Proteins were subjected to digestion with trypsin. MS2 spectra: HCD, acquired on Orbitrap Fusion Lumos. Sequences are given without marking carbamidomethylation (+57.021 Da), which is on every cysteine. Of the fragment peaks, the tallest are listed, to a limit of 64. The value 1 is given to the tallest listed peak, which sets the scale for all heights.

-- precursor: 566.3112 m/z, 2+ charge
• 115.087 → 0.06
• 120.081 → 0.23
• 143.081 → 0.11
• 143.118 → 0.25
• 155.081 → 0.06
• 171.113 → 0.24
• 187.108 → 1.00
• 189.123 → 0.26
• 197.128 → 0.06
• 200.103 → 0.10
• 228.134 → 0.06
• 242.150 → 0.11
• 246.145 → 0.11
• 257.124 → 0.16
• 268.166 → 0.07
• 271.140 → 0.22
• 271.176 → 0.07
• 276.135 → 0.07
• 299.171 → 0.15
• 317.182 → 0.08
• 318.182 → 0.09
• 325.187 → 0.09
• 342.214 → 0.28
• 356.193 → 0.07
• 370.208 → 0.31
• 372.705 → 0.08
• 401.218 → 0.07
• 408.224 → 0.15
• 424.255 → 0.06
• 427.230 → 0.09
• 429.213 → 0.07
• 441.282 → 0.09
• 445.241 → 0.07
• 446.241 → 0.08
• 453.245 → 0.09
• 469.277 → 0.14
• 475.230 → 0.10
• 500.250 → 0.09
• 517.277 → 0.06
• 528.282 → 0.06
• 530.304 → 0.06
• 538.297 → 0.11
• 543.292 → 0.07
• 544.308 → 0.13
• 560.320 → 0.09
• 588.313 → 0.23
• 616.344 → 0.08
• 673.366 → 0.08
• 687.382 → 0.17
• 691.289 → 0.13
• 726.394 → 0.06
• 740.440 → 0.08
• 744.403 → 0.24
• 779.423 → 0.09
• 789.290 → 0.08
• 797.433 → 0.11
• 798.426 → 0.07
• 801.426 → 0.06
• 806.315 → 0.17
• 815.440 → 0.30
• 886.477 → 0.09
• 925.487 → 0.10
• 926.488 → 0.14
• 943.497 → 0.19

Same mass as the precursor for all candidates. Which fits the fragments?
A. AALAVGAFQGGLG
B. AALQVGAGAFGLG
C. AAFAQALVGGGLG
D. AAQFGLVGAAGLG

Answer: D, AAQFGLVGAAGLG. Matched b and y fragment ions: 5 for A, 5 for B, 6 for C and 14 for D.

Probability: 0.99
Interpreted peaks: 115.09: a2; 120.08: imm(F); 143.08: b2; 171.11: y2-H2O; 189.12: y2; 200.10: internal-GAA; 228.13: y3-H2O; 242.15: internal-AGL; 246.15: y3; 257.12: internal-GAAG; 271.14: b3; 299.17: y4-H2O; 317.18: y4; 318.18: internal-FGL; 445.24: y6; 446.24: internal-QFGL; 475.23: b5; 544.31: y7; 560.32: a6; 588.31: b6; 687.38: b7; 726.39: b8-H2O; 744.40: b8; 797.43: b9-H2O; 815.44: b9; 886.48: b10; 925.49: b11-H2O; 943.50: b11